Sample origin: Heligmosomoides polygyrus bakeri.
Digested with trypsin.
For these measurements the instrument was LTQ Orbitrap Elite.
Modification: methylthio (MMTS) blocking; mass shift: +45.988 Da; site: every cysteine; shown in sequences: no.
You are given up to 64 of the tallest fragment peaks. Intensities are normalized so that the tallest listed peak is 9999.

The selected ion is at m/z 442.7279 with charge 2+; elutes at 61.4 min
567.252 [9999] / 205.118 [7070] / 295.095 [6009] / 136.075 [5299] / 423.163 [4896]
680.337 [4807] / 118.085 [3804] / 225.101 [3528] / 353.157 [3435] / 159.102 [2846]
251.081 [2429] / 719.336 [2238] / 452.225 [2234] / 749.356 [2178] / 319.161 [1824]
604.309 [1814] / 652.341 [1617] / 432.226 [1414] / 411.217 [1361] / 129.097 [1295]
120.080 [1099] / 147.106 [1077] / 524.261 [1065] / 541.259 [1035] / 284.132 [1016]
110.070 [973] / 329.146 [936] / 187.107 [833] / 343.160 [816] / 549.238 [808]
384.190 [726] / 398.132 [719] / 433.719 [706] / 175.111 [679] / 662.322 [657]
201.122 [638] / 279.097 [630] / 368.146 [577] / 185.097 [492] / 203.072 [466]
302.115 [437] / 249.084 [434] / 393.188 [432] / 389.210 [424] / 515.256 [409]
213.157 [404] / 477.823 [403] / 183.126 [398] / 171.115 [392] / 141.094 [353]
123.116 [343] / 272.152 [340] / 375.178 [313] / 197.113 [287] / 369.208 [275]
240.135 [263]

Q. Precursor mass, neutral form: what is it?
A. 883.441 Da. Working: subtract the proton mass 1.00728 from the m/z, then multiply by 2.

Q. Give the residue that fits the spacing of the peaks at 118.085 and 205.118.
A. The spacing of 87.033 matches serine (S), whose residue mass is 87.032.

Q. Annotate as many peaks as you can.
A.
118.09: y1 +V
205.12: y2 +S
225.10: b2 +SH
353.16: b3 +Q
452.23: b4 +V
567.25: b5 +D
284.13: b5++
680.34: b6 +I
384.19: b7++ +S
187.11: y2-H2O
549.24: b5-H2O
662.32: b6-H2O
749.36: b7-H2O
375.18: b7-H2O++
652.34: a6
433.72: prec-H2O++
201.12: int. IS
343.16: int. QVD
110.07: Imm-H

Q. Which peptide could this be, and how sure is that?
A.
1. SHQVDISV, 0.99

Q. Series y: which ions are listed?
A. y1 and y2.